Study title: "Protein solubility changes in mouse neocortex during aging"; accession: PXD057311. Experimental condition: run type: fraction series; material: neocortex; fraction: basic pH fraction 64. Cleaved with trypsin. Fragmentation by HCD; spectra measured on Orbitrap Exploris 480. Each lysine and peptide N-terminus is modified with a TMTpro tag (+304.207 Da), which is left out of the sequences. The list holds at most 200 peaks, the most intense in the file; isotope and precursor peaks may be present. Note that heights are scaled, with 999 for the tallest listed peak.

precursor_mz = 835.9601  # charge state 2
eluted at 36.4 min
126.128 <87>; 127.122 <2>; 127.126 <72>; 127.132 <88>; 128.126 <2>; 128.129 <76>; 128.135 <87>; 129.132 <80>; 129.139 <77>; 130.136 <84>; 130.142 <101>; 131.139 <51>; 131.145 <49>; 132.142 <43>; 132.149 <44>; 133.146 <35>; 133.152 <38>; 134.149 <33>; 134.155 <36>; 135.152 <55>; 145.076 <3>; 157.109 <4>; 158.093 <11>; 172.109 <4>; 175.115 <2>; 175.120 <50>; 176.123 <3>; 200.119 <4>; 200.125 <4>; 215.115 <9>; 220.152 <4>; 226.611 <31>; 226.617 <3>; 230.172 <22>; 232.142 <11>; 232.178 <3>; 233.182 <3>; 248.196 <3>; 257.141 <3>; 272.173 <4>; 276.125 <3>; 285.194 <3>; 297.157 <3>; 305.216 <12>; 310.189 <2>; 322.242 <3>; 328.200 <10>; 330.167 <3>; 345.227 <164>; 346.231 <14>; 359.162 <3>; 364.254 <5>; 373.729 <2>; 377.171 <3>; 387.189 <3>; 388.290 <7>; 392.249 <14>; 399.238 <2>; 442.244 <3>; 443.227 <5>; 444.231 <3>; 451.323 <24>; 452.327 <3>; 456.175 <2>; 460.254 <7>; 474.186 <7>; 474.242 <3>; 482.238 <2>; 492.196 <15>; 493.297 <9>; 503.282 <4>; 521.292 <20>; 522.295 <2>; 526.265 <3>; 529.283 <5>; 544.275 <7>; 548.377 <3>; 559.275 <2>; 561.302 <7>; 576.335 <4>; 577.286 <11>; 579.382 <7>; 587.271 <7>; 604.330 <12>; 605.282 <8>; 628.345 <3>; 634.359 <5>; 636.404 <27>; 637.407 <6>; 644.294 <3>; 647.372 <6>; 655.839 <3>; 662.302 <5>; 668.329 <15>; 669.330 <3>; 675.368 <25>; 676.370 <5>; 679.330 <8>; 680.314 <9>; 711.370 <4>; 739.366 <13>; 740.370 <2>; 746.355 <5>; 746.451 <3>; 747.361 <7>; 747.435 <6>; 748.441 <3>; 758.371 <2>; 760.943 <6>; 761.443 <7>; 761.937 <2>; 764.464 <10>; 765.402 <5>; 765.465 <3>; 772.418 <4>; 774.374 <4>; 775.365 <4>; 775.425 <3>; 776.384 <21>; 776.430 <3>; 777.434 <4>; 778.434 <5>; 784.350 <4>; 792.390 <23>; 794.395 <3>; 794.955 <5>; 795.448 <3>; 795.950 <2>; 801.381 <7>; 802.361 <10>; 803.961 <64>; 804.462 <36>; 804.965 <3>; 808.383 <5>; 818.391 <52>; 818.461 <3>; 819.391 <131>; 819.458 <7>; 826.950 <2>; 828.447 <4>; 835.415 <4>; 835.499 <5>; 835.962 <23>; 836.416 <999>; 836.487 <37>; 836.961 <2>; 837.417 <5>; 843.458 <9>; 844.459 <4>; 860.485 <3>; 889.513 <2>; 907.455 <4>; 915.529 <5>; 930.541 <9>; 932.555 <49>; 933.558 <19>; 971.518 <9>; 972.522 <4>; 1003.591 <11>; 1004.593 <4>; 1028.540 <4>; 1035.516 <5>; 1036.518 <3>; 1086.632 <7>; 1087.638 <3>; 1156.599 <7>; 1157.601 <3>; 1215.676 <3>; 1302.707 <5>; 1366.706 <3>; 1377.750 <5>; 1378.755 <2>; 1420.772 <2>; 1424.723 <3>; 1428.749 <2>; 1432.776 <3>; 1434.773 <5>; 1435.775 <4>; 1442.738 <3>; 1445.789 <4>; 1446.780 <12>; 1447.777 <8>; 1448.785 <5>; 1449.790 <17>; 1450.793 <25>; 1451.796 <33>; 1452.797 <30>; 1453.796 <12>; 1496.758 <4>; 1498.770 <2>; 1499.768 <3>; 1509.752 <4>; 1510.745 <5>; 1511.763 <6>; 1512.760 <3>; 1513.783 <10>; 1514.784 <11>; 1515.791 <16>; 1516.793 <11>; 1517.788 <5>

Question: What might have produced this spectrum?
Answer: SEM[Oxidation]APAQGQK (confident, 99%)

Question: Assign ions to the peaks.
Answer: reporter at 126.128; reporter at 127.122; reporter at 127.126; reporter at 127.132; reporter at 128.126; reporter at 128.129; reporter at 128.135; reporter at 129.132; reporter at 129.139; reporter at 130.136; reporter at 130.142; reporter at 131.139; reporter at 131.145; reporter at 132.142; reporter at 132.149; reporter at 133.146; reporter at 133.152; reporter at 134.149; reporter at 134.155; reporter at 135.152; int(PAQ) at 297.157; cleaved tag at 305.216; a1 at 364.254; b1 at 392.249; y1 at 451.323; y1 iso1 at 452.327; int(PAQGQ) at 482.238; a2 at 493.297; b2-H2O at 503.282; b2 at 521.292; b2 iso1 at 522.295; y2 at 579.382; b3-CH4SO at 604.330; y3 at 636.404; y3 iso1 at 637.407; b3 at 668.329; b3 iso1 at 669.330; b4-CH4SO at 675.368; b4-CH4SO iso1 at 676.370; a4 at 711.370; b4 at 739.366; b4 iso1 at 740.370; y4-H2O at 746.451; y4-NH3 at 747.435; y4-NH3 iso1 at 748.441; y4 at 764.464; y4 iso1 at 765.465; b5-CH4SO at 772.418; p-CH4SO++ at 803.961; p-CH4SO++ iso1 at 804.462; p-CH4SO++ iso2 at 804.965; p-H2O++ at 826.950; p++ at 835.962; b6-CH4SO at 843.458; b6-CH4SO iso1 at 844.459; b6 at 907.455; y6-NH3 at 915.529; y6 at 932.555; y6 iso1 at 933.558; b7-CH4SO at 971.518; b7-CH4SO iso1 at 972.522; y7 at 1003.591; y7 iso1 at 1004.593; b8-CH4SO at 1028.540; b7 at 1035.516; b7 iso1 at 1036.518; y8-CH4SO at 1086.632; y8-CH4SO iso1 at 1087.638; b9-CH4SO at 1156.599; b9-CH4SO iso1 at 1157.601; y9-CH4SO at 1215.676

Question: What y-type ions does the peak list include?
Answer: y1, y2, y3, y4, y6 and y7.

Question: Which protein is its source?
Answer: Ribosome-binding protein 1 (Rrbp1, Q99PL5), residues 803 to 812.

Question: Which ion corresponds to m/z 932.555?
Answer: m/z 932.555 is labelled y6, which refers to the last 6 residues (PAQGQK), charge 1+.